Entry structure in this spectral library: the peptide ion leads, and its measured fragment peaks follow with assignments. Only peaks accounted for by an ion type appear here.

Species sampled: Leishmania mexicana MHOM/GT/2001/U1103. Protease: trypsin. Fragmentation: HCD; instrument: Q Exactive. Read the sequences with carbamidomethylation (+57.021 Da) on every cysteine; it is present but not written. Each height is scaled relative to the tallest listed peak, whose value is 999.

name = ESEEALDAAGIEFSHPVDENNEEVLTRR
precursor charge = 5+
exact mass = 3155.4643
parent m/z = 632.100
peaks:
peak 185.129 50 "internal AL" / peak 187.071 92 "internal DA" / peak 189.087 33 "a2" / peak 197.104 61 "internal SH-CO" / peak 197.129 36 "internal PV"
peak 199.071 103 "b2-H2O" / peak 201.087 69 "internal EA" / peak 201.124 36 "internal LD-CO" / peak 215.139 37 "internal LT" / peak 217.082 71 "b2"
peak 225.098 127 "internal SH" / peak 229.117 67 "internal LD" / peak 235.119 36 "internal HP" / peak 241.082 132 "internal EE-H2O" / peak 243.134 52 "internal IE"
peak 258.108 36 "internal DAA" / peak 259.091 103 "internal EE" / peak 300.155 172 "internal ALD" / peak 312.118 84 "internal EEA-H2O" / peak 312.156 46 "internal PVD"
peak 315.128 55 "internal DAAG" / peak 328.113 138 "b3-H2O" / peak 330.128 88 "internal EEA" / peak 346.124 68 "b3" / peak 371.192 33 "internal ALDA"
peak 372.166 42 "internal FSH" / peak 387.235 37 "y6++" / peak 415.239 32 "y3-NH3" / peak 417.162 52 "internal SEEA" / peak 457.156 162 "b4-H2O"
peak 475.166 52 "b4" / peak 528.194 170 "b5-H2O" / peak 528.322 57 "y4-NH3" / peak 545.350 31 "y4" / peak 546.205 139 "b5"
peak 565.801 61 "y9++" / peak 569.954 36 "y14+++" / peak 570.286 55 "y14+++ M+1" / peak 621.812 42 "y10-NH3++" / peak 627.391 39 "y5-NH3"
peak 630.322 160 "y10++" / peak 641.275 47 "b6-H2O" / peak 644.421 45 "y5" / peak 647.979 36 "y16+++" / peak 659.289 54 "b6"
peak 687.833 73 "y11++" / peak 690.998 50 "y17+++" / peak 691.333 71 "y17+++ M+1" / peak 737.366 89 "y12++" / peak 747.705 43 "y19+++"
peak 748.037 93 "y19+++ M+1" / peak 756.308 35 "b7-H2O" / peak 773.462 32 "y6" / peak 774.316 120 "b7" / peak 777.385 101 "y13-NH3++"
peak 785.895 999 "y13++" / peak 845.361 42 "b8" / peak 854.425 85 "y14++" / peak 854.927 102 "y14++ M+1" / peak 897.942 157 "y15++"
peak 898.442 190 "y15++ M+1" / peak 971.478 132 "y16++" / peak 1027.488 52 "y17-NH3++" / peak 1035.993 94 "y17++" / peak 1242.601 48 "y10-NH3"
$$$$
Match probability: 0.99

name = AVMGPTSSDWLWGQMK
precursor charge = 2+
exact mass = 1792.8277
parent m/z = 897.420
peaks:
peak 238.118 103 "internal GPT-H2O" / peak 256.129 117 "internal GPT" / peak 278.153 214 "y2" / peak 372.166 222 "internal WGQ" / peak 385.189 110 "internal VMGP"
peak 388.203 64 "y3-H2O" / peak 463.232 790 "y4" / peak 485.252 54 "internal LWGQ" / peak 488.197 66 "internal PTSSD" / peak 649.311 999 "y5"
peak 762.396 387 "y6" / peak 948.476 381 "y7" / peak 1063.507 221 "y8" / peak 1150.536 247 "y9" / peak 1237.568 383 "y10"
peak 1338.612 279 "y11" / peak 1492.700 110 "y13"
$$$$
Match probability: 0.99

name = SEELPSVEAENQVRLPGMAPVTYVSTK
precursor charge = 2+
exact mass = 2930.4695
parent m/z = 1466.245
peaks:
peak 185.092 77 "internal PS" / peak 189.087 290 "a2" / peak 197.128 109 "internal PV" / peak 217.082 809 "b2" / peak 230.150 32 "y2-H2O"
peak 237.124 68 "internal TY-CO" / peak 243.134 31 "internal EL" / peak 248.160 165 "y2" / peak 259.092 54 "internal EE" / peak 265.118 142 "internal TY"
peak 266.150 121 "internal PSV-H2O" / peak 280.165 196 "internal LPS-H2O" / peak 284.160 80 "internal PSV" / peak 298.175 184 "internal LPS" / peak 317.182 31 "y3-H2O"
peak 318.129 28 "a3" / peak 328.114 77 "b3-H2O" / peak 335.192 589 "y3" / peak 346.124 999 "b3" / peak 357.159 88 "internal PGMA"
peak 364.190 31 "internal VTY" / peak 413.203 239 "internal PSVE" / peak 416.251 32 "y4-H2O" / peak 434.261 282 "y4" / peak 441.200 33 "b4-H2O"
peak 451.220 30 "internal TYVS" / peak 459.209 198 "b4" / peak 461.240 143 "internal PVTY" / peak 484.239 92 "internal PSVEA" / peak 553.281 29 "internal PGMAPV"
peak 560.309 78 "internal PVTYV" / peak 597.323 219 "y5" / peak 613.284 80 "internal PSVEAE" / peak 680.364 29 "y6-H2O" / peak 698.370 356 "y6"
peak 724.352 52 "b7-H2O" / peak 742.356 35 "b7" / peak 894.493 305 "y8" / peak 965.536 113 "y9" / peak 1095.556 36 "y20++"
peak 1228.642 28 "y23-NH3++" / peak 1237.142 94 "y23++" / peak 1237.639 174 "y23++ M+1" / peak 1250.633 187 "y12" / peak 1363.719 82 "y13"
peak 1457.737 55 "parent-NH3++" / peak 1519.826 109 "y14" / peak 1568.759 134 "b14" / peak 1618.883 73 "y15" / peak 1653.839 173 "a15"
peak 1681.845 130 "b15" / peak 1729.908 33 "y16-NH3" / peak 1861.004 94 "y17" / peak 1862.015 124 "y17 M+1" / peak 1938.948 59 "a18"
peak 1966.954 76 "b18" / peak 1990.017 70 "y18" / peak 1991.028 101 "y18 M+1" / peak 2038.014 188 "b19" / peak 2061.075 89 "y19"
peak 2062.085 175 "y19 M+1" / peak 2190.155 142 "y20" / peak 2376.251 30 "y22" / peak 2473.288 132 "y23" / peak 2474.277 325 "y23 M+1"
$$$$
Match probability: 0.99

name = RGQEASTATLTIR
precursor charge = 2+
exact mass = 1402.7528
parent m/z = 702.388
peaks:
peak 187.144 503 "internal TL-CO" / peak 197.104 275 "b2-NH3" / peak 197.129 57 "internal TL-H2O" / peak 214.130 58 "b2" / peak 215.139 408 "internal TL"
peak 271.176 362 "y2-NH3" / peak 286.175 118 "internal ATL" / peak 288.203 719 "y2" / peak 372.227 132 "y3-NH3" / peak 443.233 103 "a4"
peak 454.204 107 "b4-NH3" / peak 471.233 325 "b4" / peak 542.267 88 "b5" / peak 603.385 59 "y5" / peak 693.375 199 "parent-H2O++"
peak 693.872 999 "parent-NH3++" / peak 730.346 126 "b7" / peak 773.390 223 "a8" / peak 801.383 437 "b8" / peak 862.500 259 "y8"
peak 884.422 257 "b9-H2O" / peak 902.432 562 "b9" / peak 933.535 488 "y9" / peak 987.525 338 "a10" / peak 1015.516 352 "b10"
peak 1098.544 131 "b11-H2O" / peak 1099.545 136 "b11-NH3" / peak 1116.555 292 "b11" / peak 1190.638 111 "y11" / peak 1229.646 135 "b12"
peak 1247.653 526 "y12"
$$$$
Match probability: 0.99

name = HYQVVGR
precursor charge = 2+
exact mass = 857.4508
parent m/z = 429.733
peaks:
peak 199.143 15 "internal VV" / peak 200.139 80 "internal QV-CO" / peak 215.114 130 "y2-NH3" / peak 228.134 69 "internal QV" / peak 232.141 73 "y2"
peak 273.134 593 "a2" / peak 292.129 290 "internal YQ" / peak 301.129 314 "b2" / peak 314.182 124 "y3-NH3" / peak 327.202 33 "internal QVV"
peak 331.209 134 "y3" / peak 391.197 143 "internal YQV" / peak 411.178 149 "b3-H2O" / peak 528.257 37 "b4" / peak 541.310 175 "y5-NH3"
peak 558.336 590 "y5" / peak 704.369 30 "y6-NH3" / peak 721.399 999 "y6"
$$$$
Match probability: 0.99

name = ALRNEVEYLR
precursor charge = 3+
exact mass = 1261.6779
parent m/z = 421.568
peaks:
peak 185.129 40 "b2" / peak 271.176 153 "y2-NH3" / peak 288.203 195 "y2" / peak 324.203 26 "b3-NH3" / peak 341.229 192 "b3"
peak 400.193 91 "internal RNE" / peak 427.279 94 "a4" / peak 434.239 37 "y3-NH3" / peak 451.266 584 "y3" / peak 455.271 304 "b4"
peak 513.276 92 "internal LRNE" / peak 539.784 69 "y8++" / peak 556.320 676 "a5" / peak 562.298 320 "y4-H2O" / peak 567.289 23 "b5-NH3"
peak 580.309 999 "y4" / peak 584.314 916 "b5" / peak 596.328 39 "y9++" / peak 679.375 72 "y5" / peak 683.389 129 "b6"
peak 812.431 39 "b7" / peak 922.463 36 "y7"
$$$$
Match probability: 0.99